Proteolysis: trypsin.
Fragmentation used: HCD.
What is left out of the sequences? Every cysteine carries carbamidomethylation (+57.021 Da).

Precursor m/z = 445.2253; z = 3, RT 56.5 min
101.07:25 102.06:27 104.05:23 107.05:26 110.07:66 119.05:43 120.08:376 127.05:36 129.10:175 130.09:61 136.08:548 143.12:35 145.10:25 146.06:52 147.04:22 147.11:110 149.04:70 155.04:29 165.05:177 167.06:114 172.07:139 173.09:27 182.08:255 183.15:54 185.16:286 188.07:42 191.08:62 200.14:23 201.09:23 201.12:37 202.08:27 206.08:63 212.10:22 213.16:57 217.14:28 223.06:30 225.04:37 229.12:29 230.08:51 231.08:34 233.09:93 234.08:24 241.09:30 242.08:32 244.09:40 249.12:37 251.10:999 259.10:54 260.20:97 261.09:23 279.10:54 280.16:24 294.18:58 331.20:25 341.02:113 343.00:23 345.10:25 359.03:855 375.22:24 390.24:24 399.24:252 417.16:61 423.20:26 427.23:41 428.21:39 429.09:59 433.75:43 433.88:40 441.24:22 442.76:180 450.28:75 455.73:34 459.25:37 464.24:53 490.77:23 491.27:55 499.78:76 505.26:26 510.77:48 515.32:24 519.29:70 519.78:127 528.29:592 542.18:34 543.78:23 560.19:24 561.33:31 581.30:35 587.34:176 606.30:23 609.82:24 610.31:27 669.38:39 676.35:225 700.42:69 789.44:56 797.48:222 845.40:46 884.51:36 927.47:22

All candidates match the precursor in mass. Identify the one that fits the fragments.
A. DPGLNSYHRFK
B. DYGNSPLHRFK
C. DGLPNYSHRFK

Answer: B
Matching b and y ions: 5 for A, 12 for B and 5 for C.

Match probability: 99%
Annotated peaks: 147.11 (y1), 450.28 (y3), 587.34 (y4), 700.42 (y5), 797.48 (y6), 399.24 (y6^2+), 884.51 (y7), 442.76 (y7^2+), 499.78 (y8^2+), 528.29 (y9^2+), 609.82 (y10^2+), 279.10 (b2), 129.10 (y1-H2O), 130.09 (y1-NH3), 433.75 (y7-H2O^2+), 490.77 (y8-H2O^2+), 491.27 (y8-NH3^2+), 519.29 (y9-H2O^2+), 519.78 (y9-NH3^2+), 261.09 (b2-H2O), 251.10 (a2), 172.07 (int GN), 202.08 (int NS), 241.09 (int GNS-H2O), 259.10 (int GNS), 110.07 (imm H), 120.08 (imm F), 136.08 (imm Y)